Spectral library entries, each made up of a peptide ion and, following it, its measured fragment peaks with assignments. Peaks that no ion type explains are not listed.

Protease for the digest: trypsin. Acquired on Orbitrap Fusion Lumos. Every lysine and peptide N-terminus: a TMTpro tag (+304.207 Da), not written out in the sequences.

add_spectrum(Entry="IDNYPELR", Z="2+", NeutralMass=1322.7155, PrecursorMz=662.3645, productMz=np.array([175.118, 271.176, 288.202, 305.214, 340.185, 390.303, 418.298, 497.270, 514.298, 533.323, 647.365, 653.362, 677.360, 774.372, 782.434, 791.402, 810.429, 906.428, 1008.531, 1036.524]), ab=np.array([333, 147, 559, 213, 69, 99, 200, 235, 210, 306, 356, 49, 111, 81, 162, 999, 285, 201, 62, 237]), annotation=["y1+", "y2-NH3+", "y2+", "intact tag", "internal PEL", "a1+", "b1+", "y4-NH3+", "y4+", "b2+", "b3+", "p-H2O++", "y5+", "y6-NH3+", "a4+", "y6+", "b4+", "y7+", "a6+", "b6+"])
Conf.: 99%

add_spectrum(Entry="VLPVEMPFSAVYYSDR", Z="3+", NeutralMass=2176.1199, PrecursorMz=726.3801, productMz=np.array([169.133, 175.119, 197.128, 203.066, 217.133, 245.128, 258.144, 263.138, 290.145, 314.149, 326.170, 332.160, 360.151, 376.287, 377.177, 403.197, 404.283, 421.209, 439.254, 489.370, 502.265, 517.366, 523.213, 540.240, 593.780, 602.785, 614.417, 665.329, 685.493, 686.274, 703.303, 713.487, 802.371, 814.534, 842.529, 873.407, 942.427, 945.574, 955.555, 960.440, 973.571, 1089.496, 1107.507, 1186.548, 1204.560, 1335.601, 1464.646]), ab=np.array([26, 118, 36, 12, 169, 99, 19, 14, 14, 90, 122, 83, 32, 61, 57, 72, 359, 14, 20, 19, 24, 999, 32, 102, 20, 34, 24, 10, 47, 16, 237, 275, 171, 40, 607, 134, 15, 22, 10, 352, 217, 13, 174, 27, 450, 31, 26]), annotation=["internal PV-CO", "y1+", "internal PV", "internal SD", "internal PF-CO", "internal PF", "internal SAV", "internal VY", "y2+", "internal PFS-H2O", "internal PVE", "internal PFS", "y3-NH3+", "a1+", "y3+", "internal PFSA", "b1+", "internal SAVY", "internal LPVE", "a2+", "internal PFSAV", "b2+", "y4-NH3+", "y4+", "y10-H2O++", "y10++", "b3+", "internal PFSAVY", "a4+", "y5-NH3+", "y5+", "b4+", "y6+", "a5+", "b5+", "y7+", "y8-H2O+", "a6+", "b6-H2O+", "y8+", "b6+", "y9-H2O+", "y9+", "y10-H2O+", "y10+", "y11+", "y12+"])
Conf.: 99%